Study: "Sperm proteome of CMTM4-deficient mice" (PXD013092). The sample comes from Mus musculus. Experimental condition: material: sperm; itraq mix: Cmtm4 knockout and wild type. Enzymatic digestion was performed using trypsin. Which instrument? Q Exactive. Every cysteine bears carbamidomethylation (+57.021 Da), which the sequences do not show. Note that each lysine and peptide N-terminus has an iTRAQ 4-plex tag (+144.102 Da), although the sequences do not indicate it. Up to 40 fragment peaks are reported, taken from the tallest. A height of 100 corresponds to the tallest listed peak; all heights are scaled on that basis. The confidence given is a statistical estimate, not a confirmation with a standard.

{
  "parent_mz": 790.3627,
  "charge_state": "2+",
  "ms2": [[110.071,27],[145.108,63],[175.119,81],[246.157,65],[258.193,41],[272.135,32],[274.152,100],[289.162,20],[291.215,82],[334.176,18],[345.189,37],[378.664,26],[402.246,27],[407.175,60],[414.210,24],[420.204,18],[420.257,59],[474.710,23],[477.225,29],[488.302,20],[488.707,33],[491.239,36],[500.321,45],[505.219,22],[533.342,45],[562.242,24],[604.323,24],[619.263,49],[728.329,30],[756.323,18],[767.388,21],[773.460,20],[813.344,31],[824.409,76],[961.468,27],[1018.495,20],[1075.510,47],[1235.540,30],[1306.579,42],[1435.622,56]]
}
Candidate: EACGGHGYLAMNR (prob. 99%)
Mods: only the fixed ones; Precursor mass error: -2.8 ppm; Bonds covered: 12 of 12; Protein match: Peroxisomal acyl-coenzyme A oxidase 3 (Acox3, Q9EPL9); Species: Mus musculus; Order not fixed by the main ion series: none
Assignments: 110.07 immonium H, 145.11 cleaved tag, 175.12 y1, 246.16 a1, 272.14 y2-NH3, 274.15 b1, 289.16 y2, 334.18 int(GYL), 345.19 b2, 378.66 b6++, 407.18 b7++, 420.20 y3, 477.23 a3, 488.71 b8++, 491.24 y4, 505.22 b3, 562.24 b4, 604.32 y5, 619.26 b5, 728.33 a6, 756.32 b6, 767.39 y6, 813.34 b7, 824.41 y7, 961.47 y8, 1018.50 y9, 1075.51 y10, 1235.54 y11, 1306.58 y12